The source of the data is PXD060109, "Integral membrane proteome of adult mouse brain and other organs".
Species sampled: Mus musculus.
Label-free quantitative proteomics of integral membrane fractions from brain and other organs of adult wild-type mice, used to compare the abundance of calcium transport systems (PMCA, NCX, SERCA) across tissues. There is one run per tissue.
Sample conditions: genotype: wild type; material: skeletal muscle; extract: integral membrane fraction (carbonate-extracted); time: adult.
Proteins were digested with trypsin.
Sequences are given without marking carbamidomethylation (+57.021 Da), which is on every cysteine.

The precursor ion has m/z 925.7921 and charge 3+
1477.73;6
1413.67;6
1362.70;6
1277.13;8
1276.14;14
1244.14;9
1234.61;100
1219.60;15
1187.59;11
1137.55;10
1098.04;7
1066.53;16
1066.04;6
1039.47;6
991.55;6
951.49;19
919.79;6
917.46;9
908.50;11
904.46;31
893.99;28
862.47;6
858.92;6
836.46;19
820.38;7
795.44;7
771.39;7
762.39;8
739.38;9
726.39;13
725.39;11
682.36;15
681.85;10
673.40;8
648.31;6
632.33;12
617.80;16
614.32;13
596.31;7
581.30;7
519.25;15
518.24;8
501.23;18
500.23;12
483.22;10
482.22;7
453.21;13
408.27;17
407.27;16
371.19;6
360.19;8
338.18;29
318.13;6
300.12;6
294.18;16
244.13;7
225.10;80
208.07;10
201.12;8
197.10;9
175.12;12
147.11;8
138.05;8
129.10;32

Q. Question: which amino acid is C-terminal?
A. R (arginine).

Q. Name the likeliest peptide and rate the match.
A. SHIDKTLM[Oxidation]LNEDKPADDYSAVLQR - high

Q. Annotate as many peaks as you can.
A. 1234.61: y11 | 225.10: b2 | 904.46: p-CH4SO^3 | 338.18: b3 | 836.46: y7 | 951.49: y8 | 617.80: y11^2 | 1066.53: y9 | 682.36: b6 | 1219.60: y21^2 | 1276.14: y22^2 | 453.21: b4 | 175.12: y1 | 1187.59: y21-CH4SO^2 | 681.85: y12^2 | 1137.55: y10 | 917.46: y16^2 | 197.10: a2 | 1244.14: y22-CH4SO^2 | 762.39: b13-H2O^2 | 673.40: y6 | 795.44: b7 | 581.30: b5 | 244.13: internal-DK | 771.39: b13^2 | 1098.04: y19^2 | 1413.67: b12 | 1066.04: y19-CH4SO^2 | 919.79: p-H2O^3 | 1477.73: y13 | 1362.70: y12